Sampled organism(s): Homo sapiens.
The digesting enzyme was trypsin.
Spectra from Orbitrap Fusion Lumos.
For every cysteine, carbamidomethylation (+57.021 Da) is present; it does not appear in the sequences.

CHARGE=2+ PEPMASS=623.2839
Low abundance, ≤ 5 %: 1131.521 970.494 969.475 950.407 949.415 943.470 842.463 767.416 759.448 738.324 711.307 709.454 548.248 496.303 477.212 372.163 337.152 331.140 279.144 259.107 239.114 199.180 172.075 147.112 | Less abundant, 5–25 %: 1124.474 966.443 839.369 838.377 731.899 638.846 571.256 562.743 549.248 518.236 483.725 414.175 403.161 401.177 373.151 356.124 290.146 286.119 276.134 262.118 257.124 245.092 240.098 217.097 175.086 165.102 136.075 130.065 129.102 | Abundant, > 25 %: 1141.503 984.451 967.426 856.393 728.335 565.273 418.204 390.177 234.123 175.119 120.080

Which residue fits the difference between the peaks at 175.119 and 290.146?
The gap amounts to 115.027; the matching residue is aspartate (D) at residue mass 115.027.

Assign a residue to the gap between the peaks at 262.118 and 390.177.
The step is 128.059; glutamine (Q) has residue mass 128.059 and matches it.

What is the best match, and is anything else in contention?
NFQQYFQDR
Assignment confidence: 0.99
Other candidates: none

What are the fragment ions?
856.393 y6 | 234.123 a2 | 984.451 y7 | 728.335 y5 | 565.273 y4 | 120.080 imm. F | 967.426 y7-NH3 | 175.119 y1 | 418.204 y3 | 390.177 b3 | 839.369 y6-NH3 | 483.725 y7-H2O²⁺ | 262.118 b2 | 290.146 y2 | 276.134 int. FQ | 136.075 imm. Y | 257.124 int. QQ | 966.443 y7-H2O | 838.377 y6-H2O | 373.151 b3-NH3 | 245.092 b2-NH3 | 518.236 b4 | 401.177 y3-NH3 | 711.307 y5-NH3 | 548.248 y4-NH3 | 1131.521 y8 | 372.163 b3-H2O

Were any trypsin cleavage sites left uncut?
No, none.

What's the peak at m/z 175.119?
The peak at m/z 175.119 is assigned to y1, which represents the last residue (R), charge 1+.